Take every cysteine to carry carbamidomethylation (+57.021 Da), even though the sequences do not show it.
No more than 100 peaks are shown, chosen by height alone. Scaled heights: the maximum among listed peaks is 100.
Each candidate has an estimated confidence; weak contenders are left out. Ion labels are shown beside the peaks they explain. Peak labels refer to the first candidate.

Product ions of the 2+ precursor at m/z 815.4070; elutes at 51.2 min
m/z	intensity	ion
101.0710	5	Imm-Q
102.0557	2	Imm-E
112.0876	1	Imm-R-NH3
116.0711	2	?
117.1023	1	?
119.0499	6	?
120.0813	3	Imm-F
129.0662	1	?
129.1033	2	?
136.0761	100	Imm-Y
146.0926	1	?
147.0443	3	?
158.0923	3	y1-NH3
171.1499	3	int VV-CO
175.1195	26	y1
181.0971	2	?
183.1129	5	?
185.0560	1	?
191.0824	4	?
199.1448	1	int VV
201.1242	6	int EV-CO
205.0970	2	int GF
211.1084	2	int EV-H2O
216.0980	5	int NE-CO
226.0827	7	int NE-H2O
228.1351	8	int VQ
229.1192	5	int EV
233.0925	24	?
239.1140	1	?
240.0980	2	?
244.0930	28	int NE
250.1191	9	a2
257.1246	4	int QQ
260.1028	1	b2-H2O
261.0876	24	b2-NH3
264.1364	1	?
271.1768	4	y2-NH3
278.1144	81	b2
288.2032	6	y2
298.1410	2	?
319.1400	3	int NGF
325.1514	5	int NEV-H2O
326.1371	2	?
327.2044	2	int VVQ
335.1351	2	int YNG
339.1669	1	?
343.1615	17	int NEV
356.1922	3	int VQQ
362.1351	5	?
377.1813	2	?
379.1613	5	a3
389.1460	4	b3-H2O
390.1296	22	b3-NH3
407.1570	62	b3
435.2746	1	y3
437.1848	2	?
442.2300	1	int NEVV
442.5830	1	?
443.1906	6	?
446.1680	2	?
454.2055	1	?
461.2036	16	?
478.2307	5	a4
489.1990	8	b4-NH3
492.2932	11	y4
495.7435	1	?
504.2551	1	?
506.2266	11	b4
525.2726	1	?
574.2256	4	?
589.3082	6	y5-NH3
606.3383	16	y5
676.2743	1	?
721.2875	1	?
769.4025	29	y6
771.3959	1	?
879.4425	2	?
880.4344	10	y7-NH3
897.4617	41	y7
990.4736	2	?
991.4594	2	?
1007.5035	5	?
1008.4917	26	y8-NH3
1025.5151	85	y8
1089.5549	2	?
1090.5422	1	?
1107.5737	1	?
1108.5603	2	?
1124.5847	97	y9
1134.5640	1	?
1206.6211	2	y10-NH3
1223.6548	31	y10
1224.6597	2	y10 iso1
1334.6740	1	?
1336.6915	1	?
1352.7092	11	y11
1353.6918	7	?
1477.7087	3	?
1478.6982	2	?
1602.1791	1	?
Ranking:
  YNEVVQQYNGFIR, probability 99%
Molecular formula: C74H108N20O22; Mass error: +2.9 ppm; Explained intensity: 86%; Residues the ladder does not order: Y1-N2

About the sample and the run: The sample: material: cell pellet. Digested with trypsin. Acquisition was done on Q Exactive.